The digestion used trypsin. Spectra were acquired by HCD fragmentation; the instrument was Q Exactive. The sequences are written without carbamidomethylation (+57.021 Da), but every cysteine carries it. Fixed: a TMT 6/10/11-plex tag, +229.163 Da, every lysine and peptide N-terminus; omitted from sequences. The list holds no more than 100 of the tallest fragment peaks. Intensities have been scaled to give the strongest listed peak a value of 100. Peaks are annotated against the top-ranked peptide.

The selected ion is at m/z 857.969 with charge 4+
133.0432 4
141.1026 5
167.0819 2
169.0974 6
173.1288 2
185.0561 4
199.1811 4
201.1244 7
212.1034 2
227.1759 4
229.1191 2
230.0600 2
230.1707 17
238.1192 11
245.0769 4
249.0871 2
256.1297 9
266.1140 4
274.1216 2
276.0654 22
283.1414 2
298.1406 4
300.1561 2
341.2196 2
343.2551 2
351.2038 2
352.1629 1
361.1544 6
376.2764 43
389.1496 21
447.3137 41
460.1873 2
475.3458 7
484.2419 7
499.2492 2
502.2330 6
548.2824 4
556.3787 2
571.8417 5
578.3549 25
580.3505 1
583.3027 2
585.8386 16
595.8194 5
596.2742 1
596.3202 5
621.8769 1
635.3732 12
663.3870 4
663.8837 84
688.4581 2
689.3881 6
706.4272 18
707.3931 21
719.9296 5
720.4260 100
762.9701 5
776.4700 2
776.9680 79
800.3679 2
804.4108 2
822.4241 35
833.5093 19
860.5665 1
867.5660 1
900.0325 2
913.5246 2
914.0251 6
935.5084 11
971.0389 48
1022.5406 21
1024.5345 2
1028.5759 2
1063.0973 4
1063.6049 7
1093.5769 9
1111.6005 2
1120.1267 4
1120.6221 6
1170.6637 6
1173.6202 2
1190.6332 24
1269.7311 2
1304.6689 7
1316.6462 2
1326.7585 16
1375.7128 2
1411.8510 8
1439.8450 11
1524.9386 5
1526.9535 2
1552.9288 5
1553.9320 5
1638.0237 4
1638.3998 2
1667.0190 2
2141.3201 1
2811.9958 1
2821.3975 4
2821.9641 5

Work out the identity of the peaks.
y(1) at 376.2764, y(2) at 447.3137, y(3) at 578.3549, y(4) at 707.3931, y(5) at 822.4241, y(6) at 935.5084, y(7) at 1022.5406, y(8) at 1093.5769, y(9) at 1190.6332, y(9) 2+ at 595.8194, y(10) at 1304.6689, y(11) at 1375.7128, b(1) at 343.2551, b(3) at 556.3787, b(6) at 867.5660, b(9) at 1170.6637, b(9) 2+ at 585.8386, b(10) at 1269.7311, b(10) 2+ at 635.3732, b(11) at 1326.7585, b(11) 2+ at 663.8837, b(12) at 1439.8450, b(12) 2+ at 720.4260, b(13) at 1552.9288, b(13) 2+ at 776.9680, b(14) 2+ at 833.5093, b(15) 2+ at 913.5246, b(16) 2+ at 971.0389, b(18) 2+ at 1063.0973, b(19) 2+ at 1120.1267, y(4)-H2O at 689.3881, y(5)-H2O at 804.4108, b(19)-NH3 2+ at 1111.6005, a(12) at 1411.8510, a(13) at 1524.9386, internal PA-CO at 141.1026, internal PA at 169.0974, internal LS-CO at 173.1288, internal II-CO at 199.1811, internal LS at 201.1244, internal NP at 212.1034, internal II at 227.1759, internal EV at 229.1191, internal PAS-H2O at 238.1192, internal DE at 245.0769, internal PAS at 256.1297, internal IC at 274.1216, internal CD at 276.0654, internal ANP at 283.1414, internal DIA at 300.1561, internal ICD at 389.1496, internal CDIA at 460.1873, internal PASLD at 484.2419, internal IICD at 502.2330, imm. C(cam) at 133.0432, tag ion at 230.1707, y(9) 2+ iso1 at 596.3202, b(18) 2+ iso1 at 1063.6049, b(19) 2+ iso1 at 1120.6221, b(13) iso1 at 1553.9320

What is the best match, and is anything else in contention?
LGRPTLSSEVGIIICDIANPASLDEMAK, probability 0.99

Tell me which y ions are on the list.
y1, y2, y3, y4, y5, y6, y7, y8, y9, y10 and y11.